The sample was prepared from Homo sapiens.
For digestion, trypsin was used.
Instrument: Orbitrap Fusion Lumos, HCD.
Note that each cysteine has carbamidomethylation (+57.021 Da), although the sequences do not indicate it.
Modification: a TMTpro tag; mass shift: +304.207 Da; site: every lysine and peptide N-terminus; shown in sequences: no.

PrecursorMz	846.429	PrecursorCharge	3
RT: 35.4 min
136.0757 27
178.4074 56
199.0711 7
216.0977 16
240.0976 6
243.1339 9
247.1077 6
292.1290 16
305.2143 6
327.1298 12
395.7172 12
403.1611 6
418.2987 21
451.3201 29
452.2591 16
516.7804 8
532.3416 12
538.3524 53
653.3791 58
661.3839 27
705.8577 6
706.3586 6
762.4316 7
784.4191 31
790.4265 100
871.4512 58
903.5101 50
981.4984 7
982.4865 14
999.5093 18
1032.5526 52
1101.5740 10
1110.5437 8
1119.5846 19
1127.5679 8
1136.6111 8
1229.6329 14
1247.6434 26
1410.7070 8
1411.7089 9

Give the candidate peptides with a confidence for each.
INEELESQYQQSMDSK
Posterior probability: 0.99
Lower-ranked matches: none

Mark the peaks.
mz,ion
136.08,immonium Y
216.10,int(SQ)
243.13,int(EL)
292.13,int(QY)
305.21,intact tag
418.30,b1
451.32,y1
532.34,b2
538.35,y2
653.38,y3
661.38,b3
762.43,a4
784.42,y4
790.43,b4
871.45,y5
903.51,b5
981.50,y6-H2O
982.49,y6-NH3
999.51,y6
1032.55,b6
1101.57,b7-H2O
1110.54,y7-NH3
1119.58,b7
1127.57,y7
1229.63,b8-H2O
1247.64,b8
1410.71,b9
1411.71,b9 M+1

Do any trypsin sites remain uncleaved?
Zero.

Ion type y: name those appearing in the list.
y1, y2, y3, y4, y5, y6 and y7.

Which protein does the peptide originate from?
Small acidic protein (SMAP, O00193), residues 76 to 91.

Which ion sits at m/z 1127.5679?
Identity of m/z 1127.5679: y7 - the last 7 residues (QQSMDSK), charge 1+.